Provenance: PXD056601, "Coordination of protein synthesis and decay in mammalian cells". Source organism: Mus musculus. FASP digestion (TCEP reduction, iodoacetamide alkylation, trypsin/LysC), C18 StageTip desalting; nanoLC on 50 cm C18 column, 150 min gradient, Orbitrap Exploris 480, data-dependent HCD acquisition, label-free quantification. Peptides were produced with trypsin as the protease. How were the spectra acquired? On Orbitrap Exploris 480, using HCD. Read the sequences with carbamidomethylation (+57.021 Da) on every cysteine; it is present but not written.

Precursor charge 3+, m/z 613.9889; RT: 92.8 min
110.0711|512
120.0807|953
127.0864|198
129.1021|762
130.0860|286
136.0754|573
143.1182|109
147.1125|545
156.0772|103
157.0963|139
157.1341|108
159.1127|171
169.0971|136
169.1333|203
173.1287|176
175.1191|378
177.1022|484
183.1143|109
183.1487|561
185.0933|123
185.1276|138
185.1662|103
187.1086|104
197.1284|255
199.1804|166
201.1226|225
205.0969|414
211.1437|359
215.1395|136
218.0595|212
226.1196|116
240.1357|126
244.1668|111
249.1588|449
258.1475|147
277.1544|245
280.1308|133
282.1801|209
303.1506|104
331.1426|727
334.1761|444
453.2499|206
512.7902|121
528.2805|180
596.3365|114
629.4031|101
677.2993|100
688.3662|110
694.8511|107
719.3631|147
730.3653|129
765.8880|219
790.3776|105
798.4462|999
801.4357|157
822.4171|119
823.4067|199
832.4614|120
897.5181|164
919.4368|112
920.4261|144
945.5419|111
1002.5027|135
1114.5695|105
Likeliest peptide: VPLAATDGLNSHELFQK
Probability correct: 90%
Modified residues: none
Calculated mass: 1838.9527 Da
Protein: Microtubule-actin cross-linking factor 1, isoforms 6/7 (Macf1, Q69ZZ9)
Position in protein: 1078-1094
Taxon: Mus musculus
Observed mass: 1838.945 Da
Peak identities: y1 147.1125, y6 801.4357, y8 1002.5027, y12++ 694.8511, y13++ 730.3653, y14++ 765.8880, y15++ 822.4171, b2 197.1284, y1-H2O 129.1021, y1-NH3 130.0860, y2-NH3 258.1475, a2 169.1333, PLA internal 282.1801, Imm-H 110.0711, Imm-F 120.0807